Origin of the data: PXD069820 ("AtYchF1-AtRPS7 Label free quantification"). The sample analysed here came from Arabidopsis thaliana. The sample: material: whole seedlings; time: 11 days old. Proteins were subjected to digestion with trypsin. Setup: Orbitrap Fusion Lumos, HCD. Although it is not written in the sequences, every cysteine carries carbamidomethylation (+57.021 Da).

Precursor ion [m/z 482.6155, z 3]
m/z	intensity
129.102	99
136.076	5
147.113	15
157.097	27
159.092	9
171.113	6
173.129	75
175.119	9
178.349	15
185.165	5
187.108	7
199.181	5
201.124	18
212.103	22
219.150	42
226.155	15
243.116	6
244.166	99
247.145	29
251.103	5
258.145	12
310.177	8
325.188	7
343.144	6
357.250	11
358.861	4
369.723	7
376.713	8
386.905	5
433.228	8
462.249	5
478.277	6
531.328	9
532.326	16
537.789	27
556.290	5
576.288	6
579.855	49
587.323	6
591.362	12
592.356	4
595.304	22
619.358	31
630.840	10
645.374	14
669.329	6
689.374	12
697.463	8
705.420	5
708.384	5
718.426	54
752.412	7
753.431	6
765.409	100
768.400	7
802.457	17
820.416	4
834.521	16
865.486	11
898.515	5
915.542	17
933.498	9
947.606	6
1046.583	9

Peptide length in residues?
Peptide length = 13 residues.

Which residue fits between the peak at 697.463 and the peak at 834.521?
The match is histidine (H): gap 137.058, residue mass 137.059.

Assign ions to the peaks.
147.113 y1 | 244.166 y2 | 357.250 y3 | 697.463 y6 | 834.521 y7 | 947.606 y8 | 531.328 y9++ | 579.855 y10++ | 386.905 y10+++ | 645.374 y11++ | 157.097 b2 | 226.155 y2-H2O | 129.102 a2 | 325.188 int PNI | 343.144 int MPN | 462.249 int PNIH | 478.277 int IHNL | 576.288 int PNIHN | 689.374 int PNIHNL

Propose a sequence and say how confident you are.
  GVMPNIHNLLLPK - 99%